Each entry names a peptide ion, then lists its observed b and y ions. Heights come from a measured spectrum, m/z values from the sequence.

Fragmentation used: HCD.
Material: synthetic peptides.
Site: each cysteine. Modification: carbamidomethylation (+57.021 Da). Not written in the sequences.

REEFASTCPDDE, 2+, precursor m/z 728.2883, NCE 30
mass:148.060 | h:16 | assignment:y1
mass:263.087 | h:20 | assignment:y2
mass:286.151 | h:2 | assignment:b2
mass:378.114 | h:5 | assignment:y3
mass:415.194 | h:6 | assignment:b3
mass:475.167 | h:100 | assignment:y4
mass:562.262 | h:9 | assignment:b4
mass:633.299 | h:26 | assignment:b5
mass:635.198 | h:17 | assignment:y5
mass:720.331 | h:14 | assignment:b6
mass:821.379 | h:26 | assignment:b7
mass:981.409 | h:78 | assignment:b8
mass:1193.489 | h:11 | assignment:b10
mass:1308.516 | h:7 | assignment:b11

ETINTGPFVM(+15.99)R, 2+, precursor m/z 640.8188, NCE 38
mass:175.119 | h:70 | assignment:y1
mass:231.098 | h:100 | assignment:b2
mass:322.154 | h:40 | assignment:y2
mass:333.176 | h:40 | assignment:y5++
mass:361.686 | h:3 | assignment:y6++
mass:421.223 | h:30 | assignment:y3
mass:458.225 | h:7 | assignment:b4
mass:568.291 | h:27 | assignment:y4
mass:665.344 | h:80 | assignment:y5
mass:722.365 | h:97 | assignment:y6
mass:823.413 | h:47 | assignment:y7
mass:937.456 | h:50 | assignment:y8
mass:1050.540 | h:7 | assignment:y9

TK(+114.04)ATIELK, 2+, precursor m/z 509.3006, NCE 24
mass:147.113 | h:18 | assignment:y1
mass:260.197 | h:39 | assignment:y2
mass:344.193 | h:34 | assignment:b2
mass:379.706 | h:2 | assignment:b6++
mass:389.239 | h:9 | assignment:y3
mass:415.230 | h:10 | assignment:b3
mass:458.777 | h:18 | assignment:y7++
mass:502.324 | h:7 | assignment:y4
mass:516.278 | h:4 | assignment:b4
mass:603.371 | h:17 | assignment:y5
mass:629.362 | h:7 | assignment:b5
mass:674.408 | h:100 | assignment:y6
mass:758.404 | h:31 | assignment:b6
mass:871.488 | h:15 | assignment:b7
mass:916.546 | h:4 | assignment:y7

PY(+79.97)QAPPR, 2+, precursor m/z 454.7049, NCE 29
mass:175.119 | h:22 | assignment:y1
mass:272.172 | h:15 | assignment:y2
mass:341.090 | h:72 | assignment:b2
mass:369.224 | h:100 | assignment:y3
mass:440.262 | h:58 | assignment:y4
mass:469.148 | h:53 | assignment:b3
mass:540.185 | h:69 | assignment:b4
mass:568.320 | h:87 | assignment:y5
mass:637.238 | h:11 | assignment:b5
mass:811.350 | h:89 | assignment:y6

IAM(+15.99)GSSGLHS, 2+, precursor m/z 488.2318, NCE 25
mass:106.050 | h:3 | assignment:y1
mass:185.128 | h:50 | assignment:b2
mass:243.109 | h:15 | assignment:y2
mass:332.164 | h:12 | assignment:b3
mass:389.185 | h:5 | assignment:b4
mass:396.171 | h:100 | assignment:y8++
mass:413.214 | h:8 | assignment:y4
mass:431.690 | h:72 | assignment:y9++
mass:500.246 | h:15 | assignment:y5
mass:587.278 | h:8 | assignment:y6
mass:644.300 | h:78 | assignment:y7
mass:733.355 | h:4 | assignment:b8
mass:791.335 | h:76 | assignment:y8
mass:862.372 | h:49 | assignment:y9

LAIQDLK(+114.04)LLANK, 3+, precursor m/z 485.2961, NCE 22
mass:147.113 | h:4 | assignment:y1
mass:185.128 | h:27 | assignment:b2
mass:261.156 | h:6 | assignment:y2
mass:298.213 | h:4 | assignment:b3
mass:332.193 | h:16 | assignment:y3
mass:400.753 | h:11 | assignment:y6++
mass:426.271 | h:4 | assignment:b4
mass:445.277 | h:20 | assignment:y4
mass:448.764 | h:5 | assignment:b7++
mass:457.295 | h:8 | assignment:y7++
mass:514.809 | h:4 | assignment:y8++
mass:541.298 | h:11 | assignment:b5
mass:558.361 | h:27 | assignment:y5
mass:578.838 | h:19 | assignment:y9++
mass:635.380 | h:100 | assignment:y10++
mass:654.382 | h:11 | assignment:b6
mass:670.898 | h:47 | assignment:y11++
mass:800.499 | h:5 | assignment:y6
mass:896.520 | h:6 | assignment:b7
mass:1009.604 | h:5 | assignment:b8
mass:1028.610 | h:4 | assignment:y8

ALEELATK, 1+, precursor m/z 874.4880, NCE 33
mass:147.113 | h:16 | assignment:y1
mass:185.128 | h:54 | assignment:b2
mass:248.160 | h:39 | assignment:y2
mass:314.171 | h:48 | assignment:b3
mass:319.198 | h:73 | assignment:y3
mass:432.282 | h:46 | assignment:y4
mass:443.214 | h:100 | assignment:b4
mass:556.298 | h:28 | assignment:b5
mass:561.324 | h:25 | assignment:y5
mass:627.335 | h:10 | assignment:b6
mass:690.367 | h:17 | assignment:y6

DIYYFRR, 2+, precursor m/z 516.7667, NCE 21
mass:175.119 | h:10 | assignment:y1
mass:229.118 | h:7 | assignment:b2
mass:321.180 | h:2 | assignment:y4++
mass:331.220 | h:1 | assignment:y2
mass:392.182 | h:5 | assignment:b3
mass:402.711 | h:12 | assignment:y5++
mass:459.253 | h:100 | assignment:y6++
mass:478.288 | h:3 | assignment:y3
mass:555.245 | h:2 | assignment:b4
mass:641.352 | h:3 | assignment:y4
mass:804.415 | h:3 | assignment:y5
mass:858.414 | h:9 | assignment:b6

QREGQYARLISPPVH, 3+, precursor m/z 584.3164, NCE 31
mass:156.077 | h:100 | assignment:y1
mass:352.198 | h:3 | assignment:y3
mass:449.251 | h:4 | assignment:y4
mass:495.249 | h:3 | assignment:b8++
mass:536.283 | h:3 | assignment:y5
mass:608.333 | h:1 | assignment:b10++
mass:651.849 | h:27 | assignment:b11++
mass:669.370 | h:1 | assignment:y12++
mass:748.902 | h:7 | assignment:b13++
mass:798.436 | h:58 | assignment:b14++

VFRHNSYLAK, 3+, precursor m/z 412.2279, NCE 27
mass:147.113 | h:27 | assignment:y1
mass:218.150 | h:21 | assignment:y2
mass:247.144 | h:2 | assignment:b2
mass:270.656 | h:8 | assignment:b4++
mass:327.677 | h:16 | assignment:b5++
mass:331.234 | h:12 | assignment:y3
mass:348.190 | h:3 | assignment:y6++
mass:371.193 | h:37 | assignment:b6++
mass:403.245 | h:6 | assignment:b3
mass:416.719 | h:3 | assignment:y7++
mass:452.725 | h:35 | assignment:b7++
mass:494.297 | h:11 | assignment:y4
mass:494.770 | h:24 | assignment:y8++
mass:509.267 | h:21 | assignment:b8++
mass:540.304 | h:14 | assignment:b4
mass:544.785 | h:9 | assignment:b9++
mass:568.304 | h:100 | assignment:y9++
mass:581.329 | h:11 | assignment:y5
mass:654.347 | h:3 | assignment:b5
mass:695.372 | h:6 | assignment:y6
mass:741.379 | h:5 | assignment:b6
mass:832.431 | h:2 | assignment:y7
mass:904.442 | h:8 | assignment:b7
mass:1017.526 | h:1 | assignment:b8

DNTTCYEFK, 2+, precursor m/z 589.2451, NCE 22
mass:147.113 | h:20 | assignment:y1
mass:230.077 | h:81 | assignment:b2
mass:294.181 | h:37 | assignment:y2
mass:331.125 | h:33 | assignment:b3
mass:423.224 | h:13 | assignment:y3
mass:424.186 | h:3 | assignment:y6++
mass:432.173 | h:6 | assignment:b4
mass:474.710 | h:15 | assignment:y7++
mass:531.732 | h:6 | assignment:y8++
mass:586.287 | h:24 | assignment:y4
mass:592.203 | h:4 | assignment:b5
mass:746.318 | h:65 | assignment:y5
mass:847.365 | h:100 | assignment:y6
mass:884.309 | h:6 | assignment:b7
mass:948.413 | h:98 | assignment:y7

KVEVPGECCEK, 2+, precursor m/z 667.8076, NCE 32
mass:147.113 | h:2 | assignment:y1
mass:228.171 | h:5 | assignment:b2
mass:357.213 | h:6 | assignment:b3
mass:436.186 | h:4 | assignment:y3
mass:440.170 | h:4 | assignment:y7++
mass:456.282 | h:14 | assignment:b4
mass:596.217 | h:7 | assignment:y4
mass:725.259 | h:2 | assignment:y5
mass:739.398 | h:1 | assignment:b7
mass:782.281 | h:5 | assignment:y6
mass:879.333 | h:100 | assignment:y7
mass:978.402 | h:11 | assignment:y8
mass:1107.445 | h:15 | assignment:y9
mass:1188.502 | h:1 | assignment:b10
mass:1206.513 | h:8 | assignment:y10

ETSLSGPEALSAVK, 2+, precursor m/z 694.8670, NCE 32
mass:147.113 | h:10 | assignment:y1
mass:231.098 | h:12 | assignment:b2
mass:246.181 | h:10 | assignment:y2
mass:317.218 | h:7 | assignment:y3
mass:318.130 | h:15 | assignment:b3
mass:404.250 | h:22 | assignment:y4
mass:407.737 | h:12 | assignment:y8++
mass:431.214 | h:2 | assignment:b4
mass:436.248 | h:3 | assignment:y9++
mass:479.764 | h:3 | assignment:y10++
mass:517.334 | h:18 | assignment:y5
mass:518.246 | h:2 | assignment:b5
mass:588.372 | h:15 | assignment:y6
mass:717.414 | h:4 | assignment:y7
mass:814.467 | h:40 | assignment:y8
mass:871.488 | h:72 | assignment:y9
mass:958.520 | h:100 | assignment:y10
mass:1071.604 | h:12 | assignment:y11
mass:1158.636 | h:19 | assignment:y12

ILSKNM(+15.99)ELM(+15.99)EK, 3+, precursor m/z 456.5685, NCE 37
mass:147.113 | h:82 | assignment:y1
mass:227.175 | h:33 | assignment:b2
mass:276.155 | h:55 | assignment:y2
mass:423.191 | h:100 | assignment:y3
mass:527.749 | h:29 | assignment:y8++
mass:536.275 | h:76 | assignment:y4
mass:571.265 | h:44 | assignment:y9++
mass:611.296 | h:4 | assignment:b10++
mass:627.807 | h:13 | assignment:y10++
mass:665.317 | h:44 | assignment:y5
mass:812.353 | h:27 | assignment:y6
mass:832.423 | h:4 | assignment:b7
mass:926.396 | h:56 | assignment:y7
mass:1054.491 | h:5 | assignment:y8
mass:1141.523 | h:4 | assignment:y9